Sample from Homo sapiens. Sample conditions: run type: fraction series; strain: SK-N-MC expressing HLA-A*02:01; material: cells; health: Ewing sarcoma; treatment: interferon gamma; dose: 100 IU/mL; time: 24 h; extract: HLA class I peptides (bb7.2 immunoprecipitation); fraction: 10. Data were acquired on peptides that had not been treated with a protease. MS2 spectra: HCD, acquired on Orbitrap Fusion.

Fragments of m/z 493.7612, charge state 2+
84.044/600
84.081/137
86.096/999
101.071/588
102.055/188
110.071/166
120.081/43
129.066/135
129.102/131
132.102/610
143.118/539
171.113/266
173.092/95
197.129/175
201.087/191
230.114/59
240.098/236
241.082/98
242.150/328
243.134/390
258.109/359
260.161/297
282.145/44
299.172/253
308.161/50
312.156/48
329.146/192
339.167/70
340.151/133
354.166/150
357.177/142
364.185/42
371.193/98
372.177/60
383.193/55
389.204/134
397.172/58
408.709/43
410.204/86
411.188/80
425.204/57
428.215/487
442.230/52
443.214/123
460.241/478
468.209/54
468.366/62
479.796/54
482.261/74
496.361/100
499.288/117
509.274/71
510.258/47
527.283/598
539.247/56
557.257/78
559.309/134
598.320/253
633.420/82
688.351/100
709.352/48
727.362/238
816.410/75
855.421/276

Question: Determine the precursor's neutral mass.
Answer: Mass (neutral) 985.508 Da, computed as (m/z − 1.00728) × 2.

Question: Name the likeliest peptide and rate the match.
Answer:
  GLQEVAEQL - 99%

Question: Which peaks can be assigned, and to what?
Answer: 84.044 [imm E-H2O], 86.096 [imm L/I], 101.071 [imm Q], 102.055 [imm E], 132.102 [y1], 143.118 [a2], 171.113 [b2], 173.092 [int AE-CO], 201.087 [int AE], 230.114 [int QE-CO], 240.098 [int QE-H2O], 242.150 [y2-H2O], 243.134 [y2-NH3], 258.109 [int QE], 260.161 [y2], 282.145 [b3-NH3], 299.172 [b3], 329.146 [int AEQ], 339.167 [int QEV-H2O], 357.177 [int QEV], 371.193 [y3-H2O], 372.177 [y3-NH3], 389.204 [y3], 410.204 [b4-H2O], 411.188 [b4-NH3], 428.215 [b4], 442.230 [y4-H2O], 443.214 [y4-NH3], 460.241 [y4], 499.288 [a5], 509.274 [b5-H2O], 510.258 [b5-NH3], 527.283 [b5], 559.309 [y5], 598.320 [b6], 688.351 [y6], 709.352 [b7-H2O], 727.362 [b7], 816.410 [y7], 855.421 [b8]

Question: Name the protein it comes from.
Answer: CCR4-NOT transcription complex subunit 7 (CNOT7, Q9UIV1), residues 208 to 216.

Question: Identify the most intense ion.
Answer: The signal at m/z 86.096 is annotated imm L/I: the immonium ion of leucine or isoleucine.

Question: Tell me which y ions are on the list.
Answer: y1, y2, y3, y4, y5, y6 and y7.

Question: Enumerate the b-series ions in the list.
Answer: b2, b3, b4, b5, b6, b7 and b8.